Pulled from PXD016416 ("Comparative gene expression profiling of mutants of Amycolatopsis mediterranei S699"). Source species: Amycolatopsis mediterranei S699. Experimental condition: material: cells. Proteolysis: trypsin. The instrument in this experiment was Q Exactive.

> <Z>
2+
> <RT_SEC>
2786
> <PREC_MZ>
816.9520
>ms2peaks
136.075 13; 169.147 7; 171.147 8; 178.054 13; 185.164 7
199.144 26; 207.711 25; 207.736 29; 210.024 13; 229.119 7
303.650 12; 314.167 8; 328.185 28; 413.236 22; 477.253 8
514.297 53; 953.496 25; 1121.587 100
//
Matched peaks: 514.297 y4 | 953.496 y8 | 477.253 y8(2+) | 1121.587 y10 +PA | 199.144 b2 +VV | 328.185 b3 +E | 171.147 a2 | 229.119 VE internal | 314.167 ELA internal | 413.236 VELA internal
Leading candidate: VVELAPAPNLDPELR (90%)
Chemical formula: C73H121N19O23 | Monoisotopic mass: 1631.8883 Da | Precursor error: +0.7 ppm | Bond coverage: 5 of 14 | Measured neutral mass: 1631.889 Da